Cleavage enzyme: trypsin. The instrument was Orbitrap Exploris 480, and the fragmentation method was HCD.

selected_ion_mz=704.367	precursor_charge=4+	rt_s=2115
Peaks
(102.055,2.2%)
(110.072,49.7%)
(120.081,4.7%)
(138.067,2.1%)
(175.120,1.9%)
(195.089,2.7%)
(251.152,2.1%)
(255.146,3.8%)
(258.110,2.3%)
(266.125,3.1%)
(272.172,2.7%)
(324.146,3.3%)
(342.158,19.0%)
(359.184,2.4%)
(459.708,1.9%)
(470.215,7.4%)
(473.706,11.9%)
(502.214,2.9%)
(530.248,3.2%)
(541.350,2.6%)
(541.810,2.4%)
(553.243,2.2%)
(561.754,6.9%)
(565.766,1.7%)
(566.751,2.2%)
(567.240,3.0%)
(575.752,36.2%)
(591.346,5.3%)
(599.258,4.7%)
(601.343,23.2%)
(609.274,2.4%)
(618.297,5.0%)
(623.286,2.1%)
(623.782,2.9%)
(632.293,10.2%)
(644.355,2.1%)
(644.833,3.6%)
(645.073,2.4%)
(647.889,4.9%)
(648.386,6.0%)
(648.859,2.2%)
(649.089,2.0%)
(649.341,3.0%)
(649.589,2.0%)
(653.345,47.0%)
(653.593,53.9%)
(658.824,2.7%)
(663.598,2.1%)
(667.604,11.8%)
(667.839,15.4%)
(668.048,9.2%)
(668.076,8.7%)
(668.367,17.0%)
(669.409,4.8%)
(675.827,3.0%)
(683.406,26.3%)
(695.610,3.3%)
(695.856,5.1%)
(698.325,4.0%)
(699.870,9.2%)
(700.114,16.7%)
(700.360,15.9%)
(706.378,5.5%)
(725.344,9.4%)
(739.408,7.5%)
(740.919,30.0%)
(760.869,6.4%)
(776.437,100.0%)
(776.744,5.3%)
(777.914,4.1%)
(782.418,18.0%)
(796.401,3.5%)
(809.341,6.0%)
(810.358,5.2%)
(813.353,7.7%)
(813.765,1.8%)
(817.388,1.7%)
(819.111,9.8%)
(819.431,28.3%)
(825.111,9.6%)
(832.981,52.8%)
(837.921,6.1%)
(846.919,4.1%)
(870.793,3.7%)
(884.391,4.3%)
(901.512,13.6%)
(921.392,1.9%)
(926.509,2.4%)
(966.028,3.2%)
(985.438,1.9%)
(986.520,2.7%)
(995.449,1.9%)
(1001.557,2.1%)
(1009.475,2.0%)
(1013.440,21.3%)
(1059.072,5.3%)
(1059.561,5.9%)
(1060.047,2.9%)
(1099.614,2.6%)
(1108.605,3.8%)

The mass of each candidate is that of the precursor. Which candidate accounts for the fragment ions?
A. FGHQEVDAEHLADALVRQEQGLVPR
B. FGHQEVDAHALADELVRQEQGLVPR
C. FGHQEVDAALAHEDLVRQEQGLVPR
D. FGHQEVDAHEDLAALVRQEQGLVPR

A fits best.

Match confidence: almost certain
Marked peaks:
175.120 → y1
272.172 → y2
541.350 → y5
669.409 → y6
926.509 → y8
541.810 → y9(2+)
591.346 → y10(2+)
647.889 → y11(2+)
683.406 → y12(2+)
740.919 → y13(2+)
776.437 → y14(2+)
832.981 → y15(2+)
901.512 → y16(2+)
601.343 → y16(3+)
966.028 → y17(2+)
644.355 → y17(3+)
1001.557 → y18(2+)
1059.072 → y19(2+)
706.378 → y19(3+)
1108.605 → y20(2+)
739.408 → y20(3+)
782.418 → y21(3+)
825.111 → y22(3+)
870.793 → y23(3+)
653.345 → y23(4+)
667.604 → y24(4+)
342.158 → b3
470.215 → b4
599.258 → b5
698.325 → b6
813.353 → b7
884.391 → b8
1013.440 → b9
575.752 → b10(2+)
632.293 → b11(2+)
817.388 → b15(2+)
255.146 → y2-17
324.146 → b3-18
566.751 → b10-18(2+)
567.240 → b10-17(2+)
623.286 → b11-18(2+)
623.782 → b11-17(2+)
985.438 → a9
699.870 → parent-18(4+)
700.114 → parent-17(4+)
195.089 → internal-GH
251.152 → internal-HL
258.110 → internal-QE
266.125 → internal-HQ
102.055 → imm E
110.072 → imm H
120.081 → imm F
648.386 → y11(2+) isotope
653.593 → y23(4+) isotope
700.360 → parent-17(4+) isotope